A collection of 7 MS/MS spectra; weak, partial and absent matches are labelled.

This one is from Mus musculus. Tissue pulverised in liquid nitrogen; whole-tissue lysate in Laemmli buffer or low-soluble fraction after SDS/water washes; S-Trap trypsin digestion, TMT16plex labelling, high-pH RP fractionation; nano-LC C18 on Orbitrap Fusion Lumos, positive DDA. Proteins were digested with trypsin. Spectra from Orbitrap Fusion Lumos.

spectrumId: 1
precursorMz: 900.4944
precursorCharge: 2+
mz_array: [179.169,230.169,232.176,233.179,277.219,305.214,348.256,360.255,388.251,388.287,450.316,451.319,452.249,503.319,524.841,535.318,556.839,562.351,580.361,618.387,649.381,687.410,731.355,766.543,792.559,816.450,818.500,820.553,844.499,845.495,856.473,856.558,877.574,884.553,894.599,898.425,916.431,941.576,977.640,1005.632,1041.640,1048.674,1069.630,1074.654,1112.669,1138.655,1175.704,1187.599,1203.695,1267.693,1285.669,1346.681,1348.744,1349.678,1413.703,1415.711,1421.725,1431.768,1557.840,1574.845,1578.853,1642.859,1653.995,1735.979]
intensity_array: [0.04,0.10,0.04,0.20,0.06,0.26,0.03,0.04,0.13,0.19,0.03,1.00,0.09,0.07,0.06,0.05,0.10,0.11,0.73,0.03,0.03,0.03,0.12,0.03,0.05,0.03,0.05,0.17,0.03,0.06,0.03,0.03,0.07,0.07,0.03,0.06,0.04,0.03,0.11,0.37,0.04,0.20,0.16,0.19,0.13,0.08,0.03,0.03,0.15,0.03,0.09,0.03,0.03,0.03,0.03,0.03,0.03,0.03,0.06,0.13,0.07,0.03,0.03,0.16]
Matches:
1. [+304.2071]-M[+15.9949]K[+304.2071]GQC[+47.9847]EK[+304.2071], probability 0.40
Peak annotations:
m/z 451.319: y1
m/z 580.361: y2
m/z 1005.632: b4-64
m/z 305.214: cleaved tag
m/z 820.553: b2-64
m/z 1069.630: b4
m/z 731.355: y3
m/z 562.351: y2-18
m/z 452.249: b1
m/z 1285.669: b6-64
m/z 884.553: b2
m/z 877.574: b3-64
m/z 898.425: y5-18
m/z 535.318: b4(2+)
m/z 1041.640: a4
m/z 916.431: y5
m/z 941.576: b3
m/z 1349.678: b6
m/z 618.387: int K[+304.2071]GQ
m/z 1348.744: y6
m/z 856.558: a2

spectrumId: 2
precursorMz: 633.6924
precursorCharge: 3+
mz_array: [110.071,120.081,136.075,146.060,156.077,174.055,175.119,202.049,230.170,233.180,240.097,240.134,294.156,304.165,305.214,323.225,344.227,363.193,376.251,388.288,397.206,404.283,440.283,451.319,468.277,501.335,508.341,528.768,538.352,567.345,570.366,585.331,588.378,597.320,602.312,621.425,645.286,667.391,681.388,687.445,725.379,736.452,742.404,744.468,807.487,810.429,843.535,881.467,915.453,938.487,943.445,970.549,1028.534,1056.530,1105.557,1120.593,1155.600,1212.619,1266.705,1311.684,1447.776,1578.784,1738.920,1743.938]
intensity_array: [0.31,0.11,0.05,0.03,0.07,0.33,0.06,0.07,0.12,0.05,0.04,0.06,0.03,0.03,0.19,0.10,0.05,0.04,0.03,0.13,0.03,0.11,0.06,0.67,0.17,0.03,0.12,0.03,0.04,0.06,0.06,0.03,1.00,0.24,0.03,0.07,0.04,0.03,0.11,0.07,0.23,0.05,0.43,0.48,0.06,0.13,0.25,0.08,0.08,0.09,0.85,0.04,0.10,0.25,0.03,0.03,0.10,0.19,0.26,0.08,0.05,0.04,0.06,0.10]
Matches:
1. (+304.21)-YEQW(+31.99)IVGVHK(+304.21), probability 0.90
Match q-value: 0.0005
Peak annotations:
m/z 588.378: y2
m/z 943.445: b4
m/z 451.319: y1
m/z 744.468: y4
m/z 110.071: Imm-H
m/z 1056.530: b5
m/z 843.535: y5
m/z 597.320: b2
m/z 725.379: b3
m/z 1212.619: b7
m/z 305.214: cleaved tag
m/z 468.277: b1
m/z 1155.600: b6
m/z 1028.534: a5
m/z 915.453: a4
m/z 1311.684: b8
m/z 687.445: y3
m/z 570.366: y2-18
m/z 440.283: a1
m/z 136.075: Imm-Y
m/z 344.227: y3(2+)
m/z 294.156: int GVH

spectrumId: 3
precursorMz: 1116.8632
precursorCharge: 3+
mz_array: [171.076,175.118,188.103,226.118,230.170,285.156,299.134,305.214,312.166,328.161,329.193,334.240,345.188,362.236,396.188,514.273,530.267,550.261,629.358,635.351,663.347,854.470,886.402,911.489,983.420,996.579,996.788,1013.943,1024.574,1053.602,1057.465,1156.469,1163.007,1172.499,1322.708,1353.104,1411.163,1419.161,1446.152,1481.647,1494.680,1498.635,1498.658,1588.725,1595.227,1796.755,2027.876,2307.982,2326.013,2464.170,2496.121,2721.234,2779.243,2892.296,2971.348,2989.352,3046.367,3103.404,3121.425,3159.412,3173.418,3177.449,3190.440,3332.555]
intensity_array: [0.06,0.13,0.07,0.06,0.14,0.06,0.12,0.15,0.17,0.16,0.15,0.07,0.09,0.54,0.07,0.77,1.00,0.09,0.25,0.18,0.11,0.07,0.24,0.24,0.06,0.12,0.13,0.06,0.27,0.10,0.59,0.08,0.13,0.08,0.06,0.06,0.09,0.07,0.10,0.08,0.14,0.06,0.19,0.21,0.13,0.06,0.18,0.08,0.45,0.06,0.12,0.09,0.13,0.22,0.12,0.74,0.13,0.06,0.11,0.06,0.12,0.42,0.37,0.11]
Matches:
1. (+304.21)-GPP(+15.99)GPQGLP(+15.99)GQP(+15.99)GTAGEP(+15.99)GRDGNP(+15.99)GSDGQPGR, probability 0.25
2. (+304.21)-GPP(+15.99)GPQGLP(+15.99)GQP(+15.99)GTAGEP(+15.99)GRDGNPGSDGQP(+15.99)GR, probability 0.10
Positional isomers that this scan does not fully resolve.
Peak annotations, assuming the first:
m/z 514.273: y5
m/z 1057.465: y11
m/z 362.236: b1
m/z 1024.574: b8
m/z 629.358: b4
m/z 886.402: y9
m/z 911.489: b7
m/z 1498.658: y15
m/z 312.166: y3-17
m/z 305.214: cleaved tag
m/z 329.193: y3
m/z 175.118: y1
m/z 1163.007: y24(2+)
m/z 299.134: int P(+15.99)GQ
m/z 996.579: a8
m/z 550.261: int PP(+15.99)GPQG
m/z 1172.499: y12
m/z 1481.647: y15-17
m/z 2307.982: y24-17
m/z 334.240: a1
m/z 396.188: int P(+15.99)GPQ
m/z 854.470: b6
m/z 1013.943: y21(2+)
m/z 1322.708: b11
m/z 983.420: y10-17

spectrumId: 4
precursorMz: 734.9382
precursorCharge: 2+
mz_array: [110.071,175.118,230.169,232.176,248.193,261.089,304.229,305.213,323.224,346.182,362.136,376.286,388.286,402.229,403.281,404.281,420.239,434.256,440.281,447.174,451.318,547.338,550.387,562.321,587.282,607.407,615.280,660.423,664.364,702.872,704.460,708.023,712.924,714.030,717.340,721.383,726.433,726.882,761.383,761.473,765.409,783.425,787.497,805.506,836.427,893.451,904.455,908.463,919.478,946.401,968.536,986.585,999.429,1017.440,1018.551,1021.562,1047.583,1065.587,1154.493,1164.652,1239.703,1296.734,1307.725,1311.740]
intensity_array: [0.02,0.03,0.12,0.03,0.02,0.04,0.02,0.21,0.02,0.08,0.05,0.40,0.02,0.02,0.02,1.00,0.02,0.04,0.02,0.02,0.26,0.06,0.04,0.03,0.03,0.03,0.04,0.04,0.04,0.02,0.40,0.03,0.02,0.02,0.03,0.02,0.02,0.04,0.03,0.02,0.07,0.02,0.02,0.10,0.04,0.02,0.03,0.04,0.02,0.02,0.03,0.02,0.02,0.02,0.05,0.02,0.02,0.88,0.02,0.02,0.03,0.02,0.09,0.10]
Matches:
1. (+304.21)-VPM(+31.99)TPGVK(+304.21), probability 0.90
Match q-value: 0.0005
Peak annotations:
m/z 404.281: b1
m/z 1065.587: y7
m/z 704.460: y4
m/z 376.286: a1
m/z 451.318: y1
m/z 305.213: cleaved tag
m/z 805.506: y5
m/z 765.409: b4
m/z 362.136: int PM(+31.99)T
m/z 1018.551: b7
m/z 664.364: b3
m/z 550.387: y2
m/z 261.089: int PM(+31.99)
m/z 615.280: int PM(+31.99)TPGV
m/z 968.536: y6
m/z 607.407: y3
m/z 1047.583: y7-18
m/z 919.478: b6
m/z 787.497: y5-18

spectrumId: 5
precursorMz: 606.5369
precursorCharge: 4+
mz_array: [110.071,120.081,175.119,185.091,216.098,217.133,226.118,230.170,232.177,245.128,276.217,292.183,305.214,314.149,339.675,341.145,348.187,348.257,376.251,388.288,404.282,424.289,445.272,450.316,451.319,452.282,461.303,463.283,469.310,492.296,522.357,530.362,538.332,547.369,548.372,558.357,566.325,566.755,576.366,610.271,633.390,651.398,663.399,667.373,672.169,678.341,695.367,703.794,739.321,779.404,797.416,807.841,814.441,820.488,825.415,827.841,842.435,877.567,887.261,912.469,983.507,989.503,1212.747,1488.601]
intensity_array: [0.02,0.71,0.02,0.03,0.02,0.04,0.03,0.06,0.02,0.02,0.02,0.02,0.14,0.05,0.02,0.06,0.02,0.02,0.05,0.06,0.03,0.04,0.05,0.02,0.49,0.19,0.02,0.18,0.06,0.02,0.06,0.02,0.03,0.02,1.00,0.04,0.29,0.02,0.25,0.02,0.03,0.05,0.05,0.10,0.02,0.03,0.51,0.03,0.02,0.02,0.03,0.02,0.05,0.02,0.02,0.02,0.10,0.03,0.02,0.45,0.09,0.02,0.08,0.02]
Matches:
1. (+304.21)-FNEFFSQSC(+45.99)APGADPK(+304.21) and an aluminium ion in place of three protons (+23.958 Da), position not fixed by the fragments, probability 0.40
Peak annotations:
m/z 548.372: y2
m/z 120.081: Imm-F
m/z 695.367: b3
m/z 451.319: y1
m/z 912.469: y6
m/z 566.325: b2
m/z 452.282: b1
m/z 305.214: cleaved tag
m/z 667.373: a3
m/z 842.435: b4
m/z 983.507: y7
m/z 814.441: a4
m/z 424.289: a1
m/z 538.332: a2
m/z 678.341: b3-17
m/z 226.118: int APG
m/z 989.503: b5
m/z 610.271: y9(2+)
m/z 825.415: b4-17
m/z 566.755: y8(2+)
m/z 216.098: int SQ
m/z 530.362: y2-18

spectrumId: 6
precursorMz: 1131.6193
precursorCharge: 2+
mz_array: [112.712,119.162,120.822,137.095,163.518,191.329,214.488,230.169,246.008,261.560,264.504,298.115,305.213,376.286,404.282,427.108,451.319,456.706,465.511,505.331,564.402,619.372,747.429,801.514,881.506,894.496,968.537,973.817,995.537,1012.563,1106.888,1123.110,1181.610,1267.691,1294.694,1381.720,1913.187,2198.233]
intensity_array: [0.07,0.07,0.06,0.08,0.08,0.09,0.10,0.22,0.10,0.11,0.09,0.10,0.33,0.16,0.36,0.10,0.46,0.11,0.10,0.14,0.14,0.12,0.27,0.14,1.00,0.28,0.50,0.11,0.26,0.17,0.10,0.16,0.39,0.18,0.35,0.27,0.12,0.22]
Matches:
1. (+304.21)-VTNGAFTGEISP(+15.99)GM(+15.99)IK(+304.21), probability 0.75
Peak annotations:
m/z 881.506: y5
m/z 968.537: y6
m/z 451.319: y1
m/z 1181.610: b9
m/z 404.282: b1
m/z 1294.694: b10
m/z 305.213: cleaved tag
m/z 894.496: b6
m/z 1381.720: b11
m/z 747.429: b5
m/z 995.537: b7
m/z 1267.691: y9
m/z 376.286: a1
m/z 1123.110: parent-17(2+)
m/z 564.402: y2
m/z 505.331: b2
m/z 619.372: b3

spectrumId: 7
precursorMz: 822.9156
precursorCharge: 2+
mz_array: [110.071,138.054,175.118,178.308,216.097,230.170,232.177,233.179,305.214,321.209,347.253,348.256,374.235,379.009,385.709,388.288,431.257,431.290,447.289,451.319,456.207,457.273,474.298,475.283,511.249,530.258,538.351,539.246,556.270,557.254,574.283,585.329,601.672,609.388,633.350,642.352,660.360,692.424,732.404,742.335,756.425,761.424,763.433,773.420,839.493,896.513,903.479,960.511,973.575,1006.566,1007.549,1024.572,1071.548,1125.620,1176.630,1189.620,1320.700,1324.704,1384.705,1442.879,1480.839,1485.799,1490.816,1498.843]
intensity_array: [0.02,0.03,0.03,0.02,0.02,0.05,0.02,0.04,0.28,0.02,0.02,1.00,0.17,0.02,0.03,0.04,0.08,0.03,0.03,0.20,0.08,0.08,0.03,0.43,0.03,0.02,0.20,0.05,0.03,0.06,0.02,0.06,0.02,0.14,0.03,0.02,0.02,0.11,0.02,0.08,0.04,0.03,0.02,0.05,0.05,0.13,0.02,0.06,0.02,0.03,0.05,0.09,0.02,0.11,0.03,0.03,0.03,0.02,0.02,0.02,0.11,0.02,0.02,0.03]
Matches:
1. [+304.2071]-C[+47.9847]TQGFM[+15.9949]ASK[+304.2071], probability 0.40
Peak annotations:
m/z 305.214: cleaved tag
m/z 538.351: y2
m/z 451.319: y1
m/z 609.388: y3
m/z 896.513: y6-64
m/z 692.424: y4-64
m/z 1125.620: y8-64
m/z 1024.572: y7-64
m/z 456.207: b1
m/z 742.335: b4
m/z 557.254: b2
m/z 960.511: y6
m/z 539.246: b2-18
m/z 839.493: y5-64
m/z 756.425: y4
m/z 1189.620: y8
m/z 1071.548: y7-17